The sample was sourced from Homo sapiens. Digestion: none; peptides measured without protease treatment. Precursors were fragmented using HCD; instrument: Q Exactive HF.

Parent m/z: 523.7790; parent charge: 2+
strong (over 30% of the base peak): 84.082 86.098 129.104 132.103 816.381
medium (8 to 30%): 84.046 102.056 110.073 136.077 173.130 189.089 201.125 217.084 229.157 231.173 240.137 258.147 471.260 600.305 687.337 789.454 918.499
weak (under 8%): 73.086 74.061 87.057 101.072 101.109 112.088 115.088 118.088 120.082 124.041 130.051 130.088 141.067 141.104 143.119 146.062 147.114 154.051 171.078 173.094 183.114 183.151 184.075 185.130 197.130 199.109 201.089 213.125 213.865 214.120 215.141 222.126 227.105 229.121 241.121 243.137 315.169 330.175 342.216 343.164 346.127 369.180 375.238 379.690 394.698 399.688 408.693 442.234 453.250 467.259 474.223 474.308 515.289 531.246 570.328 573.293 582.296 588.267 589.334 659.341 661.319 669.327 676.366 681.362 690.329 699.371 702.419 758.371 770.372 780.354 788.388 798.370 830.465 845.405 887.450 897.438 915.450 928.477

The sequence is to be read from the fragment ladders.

The precursor ion (m/z 523.7790, charge 2+) has a neutral mass of 1045.543 Da.

y series, C-terminal end first, starting from the mass of water plus a proton (19.018):
y1 132.103: +113.085 = L/I
y2 231.173: +99.070 = V
y? 830.465: +599.292 = an unread stretch
What is left from the last y ion to MH+: 216.09 = a gap consistent with C + L/I, or D + T, or E + S

Take a proton (1.007) as the start and read the b series from the N-terminus:
b2 217.084: +216.077 = a gap consistent with C + L/I, or D + T, or E + S
b3 346.127: +129.043 = E
b4 474.223: +128.096 = K
b5 531.246: +57.023 = G
b6 588.267: +57.021 = G
b7 687.337: +99.070 = V
b8 816.381: +129.044 = E
b9 915.450: +99.069 = V
Step from the last b ion to MH+ less water: 113.09 = L/I

These singly charged ions give only part of the sequence: <216.077>EKGGVEVL. L = Leu or Ile.

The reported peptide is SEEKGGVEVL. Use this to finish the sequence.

SE weighs 216.075, for the gap of 216.077.
The whole peptide comes to 1045.529 Da, against 1045.543 measured.

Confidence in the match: 99%
Peak assignments:
| m/z | ion |
|---|---|
| 84.046 | immonium E-H2O |
| 84.082 | immonium K-NH3 |
| 86.098 | immonium L/I |
| 101.109 | immonium K |
| 102.056 | immonium E |
| 132.103 | y1 |
| 189.089 | a2 |
| 214.120 | internal GGV |
| 217.084 | b2 |
| 231.173 | y2 |
| 315.169 | internal EKG |
| 342.216 | internal KGGV |
| 343.164 | internal GGVE |
| 346.127 | b3 |
| 399.688 | b8-H2O++ |
| 408.693 | b8++ |
| 474.223 | b4 |
| 531.246 | b5 |
| 588.267 | b6 |
| 659.341 | a7 |
| 669.327 | b7-H2O |
| 687.337 | b7 |
| 788.388 | a8 |
| 798.370 | b8-H2O |
| 816.381 | b8 |
| 830.465 | y8 |
| 887.450 | a9 |
| 897.438 | b9-H2O |
| 915.450 | b9 |
Likely also present: KESLDVSRL, charge 2, m/z 523.80; its peaks: b2 258.147, y3 375.238, y4 474.308, b5 573.293, y5 589.334, y6 702.419, y7 789.454, y8 918.499